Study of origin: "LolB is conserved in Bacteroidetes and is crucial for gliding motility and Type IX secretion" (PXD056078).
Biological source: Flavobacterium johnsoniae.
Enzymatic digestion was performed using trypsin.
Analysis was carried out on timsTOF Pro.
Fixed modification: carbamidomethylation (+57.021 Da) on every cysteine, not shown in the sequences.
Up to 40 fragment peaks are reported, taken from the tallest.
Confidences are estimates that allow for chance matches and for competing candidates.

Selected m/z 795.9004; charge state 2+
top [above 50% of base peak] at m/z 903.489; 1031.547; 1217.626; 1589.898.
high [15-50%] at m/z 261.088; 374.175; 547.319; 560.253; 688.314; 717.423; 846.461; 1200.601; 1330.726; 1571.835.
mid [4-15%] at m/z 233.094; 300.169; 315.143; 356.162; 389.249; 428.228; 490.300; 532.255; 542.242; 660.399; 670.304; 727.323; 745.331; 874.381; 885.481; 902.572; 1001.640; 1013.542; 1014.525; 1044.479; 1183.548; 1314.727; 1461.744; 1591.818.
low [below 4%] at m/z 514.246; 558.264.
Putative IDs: {"EMIWQGEGIGTLTR": "70%", "EMIWQGEGLGTLTR": "30%"}
The I/L forms fit the peaks equally well.
Ions assigned for the first candidate: y3+ (389.25) | y4+ (490.30) | y5+ (547.32) | y6+ (660.40) | y7+ (717.42) | y8+ (846.46) | y9+ (903.49) | y10+ (1031.55) | y11+ (1217.63) | y12+ (1330.73) | y13+ (1461.74) | b2+ (261.09) | b3+ (374.18) | b4+ (560.25) | b5+ (688.31) | b6+ (745.33) | b7+ (874.38) | b9+ (1044.48) | y9-H2O+ (885.48) | y10-H2O+ (1013.54) | y10-NH3+ (1014.53) | y11-NH3+ (1200.60) | b3-H2O+ (356.16) | b4-H2O+ (542.24) | b5-H2O+ (670.30) | b6-H2O+ (727.32) | a2+ (233.09) | a4+ (532.26) | internal IW (300.17) | internal WQ (315.14) | internal IWQ (428.23)